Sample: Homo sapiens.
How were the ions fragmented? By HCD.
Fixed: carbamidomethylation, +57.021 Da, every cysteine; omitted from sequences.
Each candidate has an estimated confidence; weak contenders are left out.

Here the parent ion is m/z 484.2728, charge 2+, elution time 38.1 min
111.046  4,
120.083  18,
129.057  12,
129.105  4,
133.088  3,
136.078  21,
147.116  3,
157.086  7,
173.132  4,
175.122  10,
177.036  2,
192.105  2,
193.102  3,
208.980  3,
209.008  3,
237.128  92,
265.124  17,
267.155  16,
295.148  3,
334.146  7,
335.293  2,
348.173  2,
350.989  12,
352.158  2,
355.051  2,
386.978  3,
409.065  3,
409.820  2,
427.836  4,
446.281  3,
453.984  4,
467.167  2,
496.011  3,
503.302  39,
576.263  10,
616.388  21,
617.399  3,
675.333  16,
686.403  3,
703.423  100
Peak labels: 175.12 [y1] | 503.30 [y4] | 616.39 [y5] | 703.42 [y6] | 686.40 [y6-NH3] | 334.15 [b3-H2O] | 237.13 [a2] | 136.08 [immonium Y]
Candidate: YTSITRAR (prob. 90%)
Mods: none | Elemental formula: C41H70N14O13 | Stretches of unproven order: Y1-T2, T5-A7